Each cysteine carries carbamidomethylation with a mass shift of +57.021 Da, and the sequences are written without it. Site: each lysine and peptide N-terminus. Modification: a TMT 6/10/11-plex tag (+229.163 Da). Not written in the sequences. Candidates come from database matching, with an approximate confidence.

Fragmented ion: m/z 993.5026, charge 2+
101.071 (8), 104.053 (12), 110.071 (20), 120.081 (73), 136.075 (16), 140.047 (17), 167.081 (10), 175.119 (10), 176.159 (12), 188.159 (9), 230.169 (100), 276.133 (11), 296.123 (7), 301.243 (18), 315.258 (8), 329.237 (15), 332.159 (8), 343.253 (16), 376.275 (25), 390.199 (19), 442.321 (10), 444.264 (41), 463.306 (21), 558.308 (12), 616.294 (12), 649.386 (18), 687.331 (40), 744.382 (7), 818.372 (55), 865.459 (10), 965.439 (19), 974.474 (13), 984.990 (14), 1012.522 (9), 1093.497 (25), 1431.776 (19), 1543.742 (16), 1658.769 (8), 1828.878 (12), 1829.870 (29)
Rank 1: VDGGWTEFSEWSK - 0.99
Modifications: only the fixed ones | Intensity explained: 47% | Backbone bonds with an ion: 9 of 12 | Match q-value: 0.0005 | Protein match: Uncharacterized protein (NEMVEDRAFT_v1g121670, A7SKJ0) | Position in protein: 1-13 | Protein's organism: Nematostella vectensis | Observed mass: 1984.991 Da
What each peak is: 120.081: imm. F; 230.169: intact tag; 301.243: a1; 329.237: b1; 376.275: y1; 444.264: b2; 463.306: y2; 558.308: b4; 649.386: y3; 744.382: b5; 865.459: y5; 974.474: b7; 984.990: precursor-NH3++; 1012.522: y6

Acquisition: Sampled organism(s): Nematostella vectensis. The digestion used trypsin. Instrument | Q Exactive.